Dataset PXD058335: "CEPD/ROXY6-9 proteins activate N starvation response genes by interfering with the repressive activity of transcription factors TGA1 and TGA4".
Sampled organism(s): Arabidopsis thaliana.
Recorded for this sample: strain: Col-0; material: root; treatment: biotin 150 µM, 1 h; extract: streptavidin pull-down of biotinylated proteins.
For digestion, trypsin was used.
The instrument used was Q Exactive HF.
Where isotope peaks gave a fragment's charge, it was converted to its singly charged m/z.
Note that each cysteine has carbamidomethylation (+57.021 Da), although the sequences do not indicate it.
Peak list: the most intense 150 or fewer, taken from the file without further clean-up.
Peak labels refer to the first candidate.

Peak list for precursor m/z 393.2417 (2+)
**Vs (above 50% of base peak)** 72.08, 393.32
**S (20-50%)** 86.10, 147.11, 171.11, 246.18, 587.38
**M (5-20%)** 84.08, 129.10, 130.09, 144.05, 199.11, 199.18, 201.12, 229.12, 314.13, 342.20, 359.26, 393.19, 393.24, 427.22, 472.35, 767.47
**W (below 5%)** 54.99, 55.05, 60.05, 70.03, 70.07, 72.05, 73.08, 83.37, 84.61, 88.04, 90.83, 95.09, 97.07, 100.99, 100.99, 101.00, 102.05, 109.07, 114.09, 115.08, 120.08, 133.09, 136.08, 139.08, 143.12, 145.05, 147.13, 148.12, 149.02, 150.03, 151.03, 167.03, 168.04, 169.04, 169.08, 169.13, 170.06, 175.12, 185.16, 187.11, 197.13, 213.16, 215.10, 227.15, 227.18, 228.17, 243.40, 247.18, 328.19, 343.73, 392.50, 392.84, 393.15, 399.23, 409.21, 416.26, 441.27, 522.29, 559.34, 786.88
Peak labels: y1 147.11, y2 246.18, y3 359.26, y4 472.35, y5 587.38, y6^2 343.73, b2 199.11, b3 314.13, b4 427.22, y1-18 129.10, y1-17 130.09, y2-18 228.17, b4-18 409.21, b5-18 522.29, a1 72.05, a2 171.11, a4 399.23, LV-28 internal 185.16, VD-28 internal 187.11, IL-28 internal 199.18, DI-28 internal 201.12, LV internal 213.16, VD internal 215.10, IL internal 227.18, DI internal 229.12, VDI internal 328.19, DIL internal 342.20, VDIL internal 441.27, imm. V 72.08, imm. K-17 84.08, imm. L/I 86.10, imm. D 88.04, imm. V 13C 73.08, y1 13C 148.12, y2 13C 247.18
Leading candidate: [+27.9949]-AVDILVK, probability 85%
Chemical formula: C36H64N8O11 | Calculated monoisotopic mass: 784.4695 Da | Precursor error: -0.8 ppm | Explained intensity: 69% | Bonds covered: 6 of 6 | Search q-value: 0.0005 | Precursor neutral mass: 784.469 Da